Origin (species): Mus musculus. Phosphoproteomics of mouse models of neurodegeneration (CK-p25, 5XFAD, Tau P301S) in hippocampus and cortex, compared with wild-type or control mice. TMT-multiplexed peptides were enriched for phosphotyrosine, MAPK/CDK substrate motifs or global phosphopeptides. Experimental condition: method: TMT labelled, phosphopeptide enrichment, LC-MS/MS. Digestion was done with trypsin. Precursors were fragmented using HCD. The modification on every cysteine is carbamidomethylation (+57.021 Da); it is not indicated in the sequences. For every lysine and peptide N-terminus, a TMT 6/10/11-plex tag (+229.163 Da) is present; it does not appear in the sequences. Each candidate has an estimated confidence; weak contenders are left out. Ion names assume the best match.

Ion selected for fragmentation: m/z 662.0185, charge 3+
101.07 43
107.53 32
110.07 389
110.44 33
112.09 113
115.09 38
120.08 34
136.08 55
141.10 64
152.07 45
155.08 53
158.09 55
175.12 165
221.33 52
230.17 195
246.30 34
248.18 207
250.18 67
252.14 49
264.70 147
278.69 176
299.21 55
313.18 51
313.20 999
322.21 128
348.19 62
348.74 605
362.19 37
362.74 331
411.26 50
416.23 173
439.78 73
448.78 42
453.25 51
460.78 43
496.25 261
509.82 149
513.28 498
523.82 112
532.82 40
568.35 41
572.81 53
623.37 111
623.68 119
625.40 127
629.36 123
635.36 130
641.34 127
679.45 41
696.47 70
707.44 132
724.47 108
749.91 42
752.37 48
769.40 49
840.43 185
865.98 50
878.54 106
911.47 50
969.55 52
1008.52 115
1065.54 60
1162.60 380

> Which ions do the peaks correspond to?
{"175.12": "y1", "416.23": "y4", "513.28": "y5", "641.34": "y6", "769.40": "y7", "840.43": "y8", "911.47": "y9", "1008.52": "y10", "1065.54": "y11", "1162.60": "y12", "250.18": "b2²⁺", "278.69": "b3²⁺", "362.19": "b4²⁺", "572.81": "b9²⁺", "158.09": "y1-NH3", "496.25": "y5-NH3", "752.37": "y7-NH3", "625.40": "b4-H3PO4", "313.20": "b4-H3PO4²⁺", "724.47": "b5-H3PO4", "362.74": "b5-H3PO4²⁺", "411.26": "b6-H3PO4²⁺", "878.54": "b7-H3PO4", "439.78": "b7-H3PO4²⁺", "523.82": "b9-H3PO4²⁺", "623.37": "b11-H3PO4²⁺", "629.36": "p-H3PO4³⁺", "155.08": "internal PG", "252.14": "internal PGP", "101.07": "imm. Q", "112.09": "imm. R-NH3", "230.17": "whole tag"}

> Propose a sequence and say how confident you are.
LRGS[Phospho]VPGPAAQQPPGSR, 99%

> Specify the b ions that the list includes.
b2, b3, b4 and b9.

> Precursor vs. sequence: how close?
Error +4.2 ppm vs. calculated m/z 662.0157.

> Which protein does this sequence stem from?
Two pore calcium channel protein 1 (Tpcn1, Q9EQJ0), residues 794 to 810.